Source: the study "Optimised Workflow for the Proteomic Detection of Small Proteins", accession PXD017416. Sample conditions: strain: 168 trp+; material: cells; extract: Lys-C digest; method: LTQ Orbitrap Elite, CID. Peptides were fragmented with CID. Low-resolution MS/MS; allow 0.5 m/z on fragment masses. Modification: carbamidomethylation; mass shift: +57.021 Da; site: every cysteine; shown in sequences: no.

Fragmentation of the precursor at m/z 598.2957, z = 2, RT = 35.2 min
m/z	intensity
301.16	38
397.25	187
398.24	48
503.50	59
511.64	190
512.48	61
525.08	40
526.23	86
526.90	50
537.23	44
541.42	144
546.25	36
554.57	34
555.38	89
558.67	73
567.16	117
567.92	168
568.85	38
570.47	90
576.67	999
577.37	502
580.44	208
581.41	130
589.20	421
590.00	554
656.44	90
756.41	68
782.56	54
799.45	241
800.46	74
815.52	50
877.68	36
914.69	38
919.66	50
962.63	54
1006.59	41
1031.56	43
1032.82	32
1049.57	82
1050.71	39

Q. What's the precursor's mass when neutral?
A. Neutral mass = 2 × (m/z − 1.00728) = 1194.577 Da.

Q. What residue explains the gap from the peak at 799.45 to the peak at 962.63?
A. The residue matching the gap of 163.18 is tyrosine (Y), residue mass 163.06.

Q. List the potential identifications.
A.
#1 (carb)-THVRFDYSK [fairly confident]

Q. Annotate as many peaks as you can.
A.
| m/z | ion |
|---|---|
| 397.25 | y3 |
| 815.52 | y6 |
| 914.69 | y7 |
| 526.23 | y8++ |
| 537.23 | b4 |
| 799.45 | b6 |
| 962.63 | b7 |
| 1049.57 | b8 |
| 782.56 | b6-NH3 |
| 1031.56 | b8-H2O |
| 656.44 | a5 |
| 589.20 | p-H2O++ |
| 398.24 | y3 isotope |
| 800.46 | b6 isotope |
| 1050.71 | b8 isotope |

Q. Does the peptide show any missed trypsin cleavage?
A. Missed cleavage count: 1; located after R4.

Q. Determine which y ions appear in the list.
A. y3, y6, y7 and y8.

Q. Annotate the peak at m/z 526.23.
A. The peak at m/z 526.23 is assigned to y8++, which represents the last 8 residues (HVRFDYSK), charge 2+.